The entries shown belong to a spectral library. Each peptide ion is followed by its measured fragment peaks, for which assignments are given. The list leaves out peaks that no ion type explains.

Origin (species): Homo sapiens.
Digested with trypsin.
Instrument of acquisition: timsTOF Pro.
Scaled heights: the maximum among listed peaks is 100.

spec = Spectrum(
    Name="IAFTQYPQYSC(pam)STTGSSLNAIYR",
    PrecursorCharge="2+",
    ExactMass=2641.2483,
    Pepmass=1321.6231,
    ions=[(415.233, 4, "b4-H2O"), (451.269, 10, "y3"), (533.309, 6, "a5"), (561.305, 17, "b5"), (636.353, 15, "y5"), (706.355, 11, "b6-H2O"), (707.334, 5, "b6-NH3"), (724.367, 100, "b6"), (749.434, 2, "y6"), (836.464, 3, "y7"), (923.487, 15, "y8"), (949.484, 3, "b8"), (980.514, 3, "y9"), (1112.533, 9, "b9"), (1156.032, 3, "y20++"), (1156.534, 7, "y20++ isotope"), (1181.552, 2, "b10-H2O"), (1313.106, 3, "parent-NH3++"), (1373.625, 3, "b11"), (1443.695, 3, "y13"), (1530.710, 2, "y14"), (1693.775, 3, "y15")]
)
Estimated confidence: 0.99

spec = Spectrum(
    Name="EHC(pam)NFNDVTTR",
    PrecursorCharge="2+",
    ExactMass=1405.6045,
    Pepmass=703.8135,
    ions=[(249.102, 12, "b2-H2O"), (267.112, 17, "b2"), (377.213, 14, "y3"), (423.146, 9, "b3-H2O"), (441.158, 20, "b3"), (476.282, 27, "y4"), (555.194, 5, "b4"), (570.754, 11, "y9++"), (591.302, 5, "y5"), (608.242, 4, "b10-NH3++"), (639.283, 21, "y10++"), (684.252, 6, "b5-H2O"), (687.337, 6, "y6-H2O"), (694.805, 72, "parent-H2O++"), (695.311, 100, "parent-H2O++ isotope"), (798.294, 4, "b6-H2O"), (816.307, 7, "b6"), (834.423, 10, "y7-H2O"), (852.415, 19, "y7"), (931.326, 13, "b7"), (966.459, 32, "y8"), (1140.510, 56, "y9")]
)
Estimated confidence: 0.99

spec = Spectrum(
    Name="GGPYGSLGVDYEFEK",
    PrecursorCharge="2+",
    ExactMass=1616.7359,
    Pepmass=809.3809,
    ions=[(276.155, 11, "y2"), (375.165, 8, "b4"), (423.223, 15, "y3"), (432.188, 9, "b5"), (501.210, 31, "b6-H2O"), (519.217, 14, "b6"), (552.268, 49, "y4"), (575.280, 10, "int PYGSLG"), (614.292, 66, "b7-H2O"), (632.305, 57, "b7"), (715.323, 35, "y5"), (743.354, 11, "y13-H2O++"), (752.358, 85, "y13++"), (770.388, 21, "b9-H2O"), (800.372, 8, "parent-H2O++"), (800.872, 14, "parent-NH3++"), (830.358, 54, "y6"), (986.451, 100, "y8"), (1082.496, 9, "y9-NH3"), (1099.521, 26, "y9"), (1168.548, 8, "y10-H2O"), (1186.557, 28, "y10"), (1187.561, 28, "y10 isotope"), (1195.550, 8, "b12"), (1243.578, 59, "y11"), (1406.663, 11, "y12")]
)
Estimated confidence: 0.99

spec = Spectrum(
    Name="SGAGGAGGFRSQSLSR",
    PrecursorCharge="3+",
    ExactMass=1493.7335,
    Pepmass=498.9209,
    ions=[(216.098, 4, "b3"), (255.113, 3, "b4-H2O"), (440.190, 3, "b7-H2O"), (519.280, 9, "y9++"), (539.283, 3, "y10-NH3++"), (547.791, 50, "y10++"), (572.316, 4, "y5-H2O"), (583.308, 24, "y11++"), (611.823, 24, "y12++"), (612.321, 25, "y12++ isotope"), (631.811, 4, "y13-NH3++"), (640.331, 100, "y13++"), (675.847, 18, "y14++"), (677.356, 18, "y6"), (704.357, 16, "y15++")]
)
Estimated confidence: 0.99